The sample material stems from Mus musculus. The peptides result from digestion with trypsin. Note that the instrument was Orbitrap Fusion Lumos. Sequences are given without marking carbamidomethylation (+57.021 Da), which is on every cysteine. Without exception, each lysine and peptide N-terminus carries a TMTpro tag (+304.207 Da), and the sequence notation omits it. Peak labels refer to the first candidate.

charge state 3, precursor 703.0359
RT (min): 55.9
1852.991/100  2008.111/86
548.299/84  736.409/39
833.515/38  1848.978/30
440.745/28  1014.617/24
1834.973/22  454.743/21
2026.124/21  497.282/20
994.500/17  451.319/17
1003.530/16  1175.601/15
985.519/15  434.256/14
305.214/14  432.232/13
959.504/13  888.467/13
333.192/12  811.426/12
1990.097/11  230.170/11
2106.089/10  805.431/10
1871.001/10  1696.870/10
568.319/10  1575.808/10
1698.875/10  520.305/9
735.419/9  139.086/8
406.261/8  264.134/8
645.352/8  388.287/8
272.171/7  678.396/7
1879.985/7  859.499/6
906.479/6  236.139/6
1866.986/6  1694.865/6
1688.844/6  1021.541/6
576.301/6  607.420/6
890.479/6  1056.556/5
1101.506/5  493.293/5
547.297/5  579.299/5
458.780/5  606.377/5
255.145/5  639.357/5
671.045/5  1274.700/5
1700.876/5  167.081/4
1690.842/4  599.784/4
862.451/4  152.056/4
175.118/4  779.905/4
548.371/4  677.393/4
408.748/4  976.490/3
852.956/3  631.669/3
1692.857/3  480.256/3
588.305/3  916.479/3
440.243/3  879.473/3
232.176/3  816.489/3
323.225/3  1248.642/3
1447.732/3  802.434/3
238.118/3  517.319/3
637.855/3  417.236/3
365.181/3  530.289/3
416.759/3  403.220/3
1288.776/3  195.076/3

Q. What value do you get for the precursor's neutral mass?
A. 2106.086 Da, where the mass equals 3 times (m/z − 1.00728).

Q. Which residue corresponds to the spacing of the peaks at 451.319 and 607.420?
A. Subtraction gives 156.101, which matches the residue mass of arginine (R) (156.101).

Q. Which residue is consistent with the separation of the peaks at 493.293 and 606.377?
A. The match is leucine or isoleucine (L/I): gap 113.084, residue mass 113.084.

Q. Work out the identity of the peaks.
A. 548.299 y_6-18^2, 833.515 y_4, 994.500 b_7, 451.319 y_1, 305.214 intact tag, 735.419 b_4, 406.261 b_1, 607.420 y_2, 493.293 b_2, 458.780 y_5-98^2, 606.377 b_3, 1274.700 y_9-98, 779.905 b_12-98^2, 408.748 y_4-17^2, 976.490 b_7-18, 879.473 b_6, 816.489 y_4-17, 802.434 y_12-98^2, 637.855 y_9-98^2

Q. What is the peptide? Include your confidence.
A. TSLEGSDVT[Phospho]PERK, probability 0.99

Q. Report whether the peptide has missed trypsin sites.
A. 1, located after R12.

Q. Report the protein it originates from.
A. tRNA:m(4)X modification enzyme TRM13 homolog (Trmt13, Q8BYH3), residues 377 to 389.

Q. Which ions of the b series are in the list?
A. b1, b2, b3, b4, b6 and b7.